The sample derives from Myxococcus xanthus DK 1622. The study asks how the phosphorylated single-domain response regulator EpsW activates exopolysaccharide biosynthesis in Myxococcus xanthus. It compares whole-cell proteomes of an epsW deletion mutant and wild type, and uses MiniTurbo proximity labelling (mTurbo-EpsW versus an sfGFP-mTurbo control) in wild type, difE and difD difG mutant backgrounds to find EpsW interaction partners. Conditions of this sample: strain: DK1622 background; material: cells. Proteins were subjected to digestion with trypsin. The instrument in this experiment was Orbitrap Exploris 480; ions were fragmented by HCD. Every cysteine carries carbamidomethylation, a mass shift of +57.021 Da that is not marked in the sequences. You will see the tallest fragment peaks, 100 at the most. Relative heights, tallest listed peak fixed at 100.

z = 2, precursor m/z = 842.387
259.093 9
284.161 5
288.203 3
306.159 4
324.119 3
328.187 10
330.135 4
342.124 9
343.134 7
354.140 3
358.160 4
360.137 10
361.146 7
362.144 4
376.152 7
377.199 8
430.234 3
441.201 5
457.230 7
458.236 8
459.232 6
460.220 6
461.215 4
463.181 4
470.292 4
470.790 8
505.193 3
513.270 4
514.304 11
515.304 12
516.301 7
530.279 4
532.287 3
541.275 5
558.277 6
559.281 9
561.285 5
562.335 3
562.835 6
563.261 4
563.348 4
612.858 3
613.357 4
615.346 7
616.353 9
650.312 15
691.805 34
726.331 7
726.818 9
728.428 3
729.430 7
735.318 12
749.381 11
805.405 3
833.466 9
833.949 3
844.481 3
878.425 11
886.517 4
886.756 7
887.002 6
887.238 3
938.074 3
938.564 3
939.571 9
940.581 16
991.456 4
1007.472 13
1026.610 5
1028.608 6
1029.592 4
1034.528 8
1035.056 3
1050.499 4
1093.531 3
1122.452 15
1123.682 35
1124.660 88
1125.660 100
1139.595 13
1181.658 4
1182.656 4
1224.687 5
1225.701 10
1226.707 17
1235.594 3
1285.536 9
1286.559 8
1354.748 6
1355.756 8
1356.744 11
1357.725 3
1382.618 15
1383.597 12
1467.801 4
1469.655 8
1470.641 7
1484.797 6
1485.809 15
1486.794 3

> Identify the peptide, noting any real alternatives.
LTSPYDEEVSWAMR (confidence 0.99)

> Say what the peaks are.
284.161 (b3-H2O), 306.159 (y2), 377.199 (y3), 650.312 (y5), 691.805 (y11^2+), 726.331 (y12-H2O^2+), 726.818 (y12-NH3^2+), 735.318 (y12^2+), 749.381 (y6), 878.425 (y7), 1007.472 (y8), 1285.536 (y10), 1382.618 (y11), 1469.655 (y12)

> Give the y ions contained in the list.
y2, y3, y5, y6, y7, y8, y10, y11 and y12.

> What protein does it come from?
HEAT repeat domain-containing protein (MXAN_7309, Q1CW01), residues 1012 to 1025.

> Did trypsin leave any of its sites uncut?
Count: 0.

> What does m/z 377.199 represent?
That peak, m/z 377.199, is y3: the last 3 residues (AMR), charge 1+.